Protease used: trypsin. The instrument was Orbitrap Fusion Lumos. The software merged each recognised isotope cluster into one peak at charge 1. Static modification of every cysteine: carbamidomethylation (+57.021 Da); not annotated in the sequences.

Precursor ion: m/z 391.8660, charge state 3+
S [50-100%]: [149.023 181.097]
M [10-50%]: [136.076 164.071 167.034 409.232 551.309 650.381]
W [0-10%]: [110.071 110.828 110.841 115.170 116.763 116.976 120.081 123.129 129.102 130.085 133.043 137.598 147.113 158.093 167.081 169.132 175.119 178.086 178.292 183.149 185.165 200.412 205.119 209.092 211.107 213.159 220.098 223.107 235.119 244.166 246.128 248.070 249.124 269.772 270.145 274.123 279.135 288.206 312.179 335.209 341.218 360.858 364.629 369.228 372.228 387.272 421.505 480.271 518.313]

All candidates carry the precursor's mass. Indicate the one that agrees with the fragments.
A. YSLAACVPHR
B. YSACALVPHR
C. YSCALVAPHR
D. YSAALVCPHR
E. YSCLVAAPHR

Answer: E
Matched fragment ions of the b and y series: 4 for A, 4 for B, 5 for C, 4 for D and 7 for E.

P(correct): 99%
What each peak is:
110.071: imm(H)
133.043: imm(C(cam))
136.076: imm(Y)
158.093: y1-NH3
175.119: y1
205.119: y3(2+)
223.107: a2
312.179: y2
409.232: y3
480.271: y4
551.309: y5
650.381: y6